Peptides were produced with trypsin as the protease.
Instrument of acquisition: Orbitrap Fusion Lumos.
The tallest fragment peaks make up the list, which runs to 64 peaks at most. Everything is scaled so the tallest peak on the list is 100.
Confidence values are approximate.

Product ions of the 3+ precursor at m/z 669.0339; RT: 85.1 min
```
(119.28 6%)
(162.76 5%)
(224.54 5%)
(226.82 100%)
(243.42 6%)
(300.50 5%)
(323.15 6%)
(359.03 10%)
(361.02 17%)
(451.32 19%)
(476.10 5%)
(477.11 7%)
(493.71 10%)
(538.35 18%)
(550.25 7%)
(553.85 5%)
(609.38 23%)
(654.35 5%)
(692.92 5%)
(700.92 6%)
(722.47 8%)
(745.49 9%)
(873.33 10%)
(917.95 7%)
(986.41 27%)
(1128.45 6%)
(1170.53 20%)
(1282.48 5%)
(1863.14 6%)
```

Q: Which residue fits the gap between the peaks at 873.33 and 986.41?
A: Between the peaks lies a gap of 113.08, matching leucine or isoleucine (L/I), for which the residue mass is 113.08.

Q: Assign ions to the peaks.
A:
y1 +K[+304.2071]: 451.32
y2 +S: 538.35
y3 +A: 609.38
y4 +L: 722.47
b8: 873.33
b9 +L: 986.41
b9^2+: 493.71
b10^2+ +L: 550.25
b11 +A: 1170.53

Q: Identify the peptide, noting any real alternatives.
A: NDGRDADELLAILASK[+304.2071] (prob. 0.99)

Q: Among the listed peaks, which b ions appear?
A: b8, b9, b10 and b11.

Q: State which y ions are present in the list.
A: y1, y2, y3 and y4.

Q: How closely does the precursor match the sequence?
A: Calculated m/z: 669.0344; error: -0.7 ppm.

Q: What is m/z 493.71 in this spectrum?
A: The peak at m/z 493.71 is assigned to b9^2+, which represents the first 9 residues (NDGRDADEL), charge 2+.